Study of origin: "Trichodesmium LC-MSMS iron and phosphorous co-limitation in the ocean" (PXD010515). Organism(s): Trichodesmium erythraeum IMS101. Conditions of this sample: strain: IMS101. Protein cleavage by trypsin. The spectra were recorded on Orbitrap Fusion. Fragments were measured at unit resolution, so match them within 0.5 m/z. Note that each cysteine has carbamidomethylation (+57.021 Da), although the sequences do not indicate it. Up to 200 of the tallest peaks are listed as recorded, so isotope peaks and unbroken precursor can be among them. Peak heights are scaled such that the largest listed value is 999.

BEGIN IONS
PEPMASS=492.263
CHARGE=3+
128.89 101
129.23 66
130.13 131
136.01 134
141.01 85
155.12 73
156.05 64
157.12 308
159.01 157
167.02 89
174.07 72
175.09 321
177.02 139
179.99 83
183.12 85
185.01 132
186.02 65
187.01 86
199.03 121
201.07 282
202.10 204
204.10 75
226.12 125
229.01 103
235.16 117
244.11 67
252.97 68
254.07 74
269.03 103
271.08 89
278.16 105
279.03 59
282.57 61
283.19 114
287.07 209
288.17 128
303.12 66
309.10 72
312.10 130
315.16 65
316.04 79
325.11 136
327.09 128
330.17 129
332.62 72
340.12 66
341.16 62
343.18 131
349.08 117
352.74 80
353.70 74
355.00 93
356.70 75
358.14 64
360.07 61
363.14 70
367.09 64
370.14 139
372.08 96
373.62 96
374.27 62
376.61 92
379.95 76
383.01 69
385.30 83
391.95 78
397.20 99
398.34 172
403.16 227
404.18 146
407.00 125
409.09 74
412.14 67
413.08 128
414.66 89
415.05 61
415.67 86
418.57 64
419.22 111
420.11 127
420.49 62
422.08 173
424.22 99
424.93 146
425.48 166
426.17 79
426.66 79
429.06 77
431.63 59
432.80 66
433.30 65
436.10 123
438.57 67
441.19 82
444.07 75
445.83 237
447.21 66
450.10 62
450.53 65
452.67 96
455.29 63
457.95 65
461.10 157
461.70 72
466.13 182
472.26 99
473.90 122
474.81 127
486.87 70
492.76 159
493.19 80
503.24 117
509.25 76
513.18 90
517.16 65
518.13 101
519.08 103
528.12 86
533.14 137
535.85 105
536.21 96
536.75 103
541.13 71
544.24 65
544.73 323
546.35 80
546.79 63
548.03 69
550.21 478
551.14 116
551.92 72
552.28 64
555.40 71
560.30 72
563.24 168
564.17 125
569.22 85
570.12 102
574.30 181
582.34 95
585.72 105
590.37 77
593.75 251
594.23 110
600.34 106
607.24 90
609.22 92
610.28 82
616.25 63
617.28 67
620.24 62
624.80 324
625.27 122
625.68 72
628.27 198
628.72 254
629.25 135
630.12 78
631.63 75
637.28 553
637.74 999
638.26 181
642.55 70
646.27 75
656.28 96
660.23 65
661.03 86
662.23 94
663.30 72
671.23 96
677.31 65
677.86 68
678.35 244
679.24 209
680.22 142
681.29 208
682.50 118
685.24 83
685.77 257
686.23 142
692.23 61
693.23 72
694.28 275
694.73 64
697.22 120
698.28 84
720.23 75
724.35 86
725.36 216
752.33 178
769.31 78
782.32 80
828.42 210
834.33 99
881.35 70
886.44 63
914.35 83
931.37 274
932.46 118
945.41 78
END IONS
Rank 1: SNSVRPGVQFVER
P(correct): 99%
Competing matches: none found
Modified residues: none
Elemental formula: C63H103N21O20
Theoretical neutral mass: 1473.7688 Da
Matched intensity: 15%
Protein match: Microcompartments protein (Tery_3396, Q10Z27)
Measured neutral mass: 1473.767 Da
Residues whose order the peaks leave open: S1-N2, S3-V4, R5-P6, G7-V8, V11-E12
Identified fragments:
y1-H2O 157.12
a2 174.07
y1 175.09
b2-NH3 185.01
b3-H2O 271.08
b4-H2O 370.14
y3 403.16
y9²⁺ 544.73
y4 550.21
y4 M+1 551.14
y11²⁺ 637.74
y5 678.35
y7 834.33